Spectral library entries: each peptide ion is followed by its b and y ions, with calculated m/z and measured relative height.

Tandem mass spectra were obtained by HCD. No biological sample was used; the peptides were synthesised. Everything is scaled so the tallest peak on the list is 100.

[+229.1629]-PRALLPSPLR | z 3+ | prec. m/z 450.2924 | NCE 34
175.119	71	y1
193.132	3	y3++
242.166	21	b2++
277.684	9	b3++
285.174	27	y5++
288.203	2	y2
334.226	26	b4++
385.256	23	y3
390.768	43	b5++
439.295	12	b6++
472.288	19	y4
482.811	82	b7++
531.337	8	b8++
569.341	100	y5
587.879	26	b9++
667.445	10	b4
682.425	8	y6
780.529	12	b5
795.509	5	y7
866.546	5	y8
964.614	6	b7

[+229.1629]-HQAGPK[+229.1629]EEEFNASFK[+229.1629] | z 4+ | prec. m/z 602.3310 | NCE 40
184.118	4	b1++
248.147	47	b2++
262.176	5	y2++
283.666	24	b3++
312.177	20	b4++
359.891	12	b6+++
360.703	1	b5++
367.229	53	b1
376.276	100	y1
402.905	14	b7+++
445.919	16	b8+++
488.933	16	b9+++
495.288	27	b2
523.344	84	y2
537.956	1	b10+++
539.332	22	b6++
566.325	22	b3
575.970	3	b11+++
599.649	1	b12+++
603.853	21	b7++
610.376	74	y3
623.346	23	b4
668.375	30	b8++
681.413	24	y4
720.399	2	b5
732.896	57	b9++
795.456	12	y5
806.430	18	b10++
863.452	18	b11++
942.525	4	y6
1071.567	2	y7

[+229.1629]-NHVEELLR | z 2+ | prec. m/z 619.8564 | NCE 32
175.119	100	y1
288.203	5	y2
344.213	40	b1
355.195	11	b4++
401.287	34	y3
419.716	74	b5++
448.253	5	y7++
476.258	59	b6++
481.272	25	b2
530.330	29	y4
532.801	8	b7++
580.340	22	b3
659.372	15	y5
709.383	26	b4
758.441	22	y6
838.426	54	b5
895.500	36	y7
951.510	40	b6
1064.594	40	b7

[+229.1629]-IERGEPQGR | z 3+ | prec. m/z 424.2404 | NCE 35
175.119	68	y1
229.130	29	y4++
232.140	11	y2
314.703	19	b3++
343.254	9	b1
360.199	10	y3
400.212	26	y7++
407.735	77	b5++
456.261	5	b6++
457.252	100	y4
472.297	17	b2
520.290	21	b7++
548.801	36	b8++
586.294	6	y5
643.316	18	y6

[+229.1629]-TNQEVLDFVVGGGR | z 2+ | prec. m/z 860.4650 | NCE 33
175.119	13	y1
232.140	2	y2
289.162	3	y3
331.218	24	b1
346.183	17	y4
445.252	25	y5
544.320	6	y6
573.319	13	b3
638.338	3	y12++
691.389	100	y7
702.362	30	b4
801.430	21	b5
806.416	12	y8
914.514	12	b6
919.500	14	y9
1018.568	14	y10
1029.541	61	b7
1147.611	8	y11
1176.610	11	b8
1275.669	13	y12
1374.747	6	b10
1389.712	10	y13
1545.811	2	b13

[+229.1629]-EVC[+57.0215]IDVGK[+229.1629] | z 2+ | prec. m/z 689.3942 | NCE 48
359.213	100	b1
376.276	15	y1
433.297	29	y2
458.281	31	b2
532.366	25	y3
618.312	26	b3
647.393	9	y4
731.396	4	b4
760.477	3	y5
846.423	27	b5
920.507	3	y6
945.491	2	b6
1019.576	2	y7

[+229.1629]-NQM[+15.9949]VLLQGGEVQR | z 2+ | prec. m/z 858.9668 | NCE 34
175.119	91	y1
303.178	22	y2
344.213	100	b1
402.246	63	y3
472.272	86	b2
588.310	10	y5
619.307	23	b3
645.331	62	y6
718.376	37	b4
773.390	53	y7
831.460	41	b5
886.474	66	y8
944.544	15	b6
999.558	61	y9
1098.627	35	y10
1315.688	10	b10

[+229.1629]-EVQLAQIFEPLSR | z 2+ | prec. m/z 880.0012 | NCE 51
175.119	35	y1
262.151	9	y2
359.213	100	b1
375.235	2	y3
458.281	43	b2
472.288	28	y4
586.340	66	b3
587.335	15	y10++
601.330	1	y5
699.424	25	b4
748.399	1	y6
770.461	16	b5
898.520	6	b6

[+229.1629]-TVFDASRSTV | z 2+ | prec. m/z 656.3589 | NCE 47
118.086	5	y1
219.134	10	y2
306.166	3	y3
331.218	72	b1
430.286	55	b2
462.267	5	y4
491.254	2	y9++
503.780	4	b7++
547.296	2	b8++
577.355	22	b3
597.819	2	b9++
620.336	52	y6
692.382	100	b4
735.363	5	y7
763.419	20	b5
850.451	10	b6
882.432	10	y8
981.500	5	y9

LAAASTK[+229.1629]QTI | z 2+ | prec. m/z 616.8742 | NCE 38
132.102	10	y1
185.128	100	b2
233.150	15	y2
256.166	69	b3
327.203	11	b4
718.466	26	y4
819.514	30	y5
872.540	8	b7
906.546	65	y6
977.583	26	y7
1048.620	34	y8
1119.657	7	y9

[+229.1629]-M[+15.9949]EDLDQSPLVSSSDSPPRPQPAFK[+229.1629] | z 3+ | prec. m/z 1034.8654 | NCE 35
376.276	30	y1
377.206	5	b1
506.248	3	b2
523.344	9	y2
621.275	9	b3
633.880	20	y9++
677.396	100	y10++
691.434	28	y4
734.359	3	b4
778.425	3	y12++
821.941	3	y13++
849.386	9	b5
865.457	8	y14++
914.991	3	y15++
916.545	23	y6
977.445	5	b6
1020.060	19	y17++
1063.576	8	y18++
1127.605	9	y19++
1169.699	3	y8
1185.119	3	y20++
1241.661	6	y21++
1266.752	9	y9
1274.614	2	b9
1299.174	2	y22++
1353.784	17	y10
1363.695	2	y23++
1364.160	3	b23++
1373.682	2	b10
1468.811	3	y11
1555.843	3	y12
1642.875	5	y13
1729.907	9	y14
1828.975	3	y15

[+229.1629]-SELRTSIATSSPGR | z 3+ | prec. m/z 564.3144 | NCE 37
175.119	100	y1
232.140	12	y2
317.202	7	b1
329.193	19	y3
358.219	26	b4++
408.742	5	b5++
416.225	12	y4
446.245	56	b2
452.258	9	b6++
503.257	28	y5
508.801	12	b7++
544.319	14	b8++
559.329	16	b3
594.843	9	b9++
604.305	33	y6
623.349	93	y12++
638.359	26	b10++
675.342	51	y7
681.875	40	b11++
730.401	7	b12++
758.912	30	b13++
788.426	12	y8
875.458	7	y9
976.506	14	y10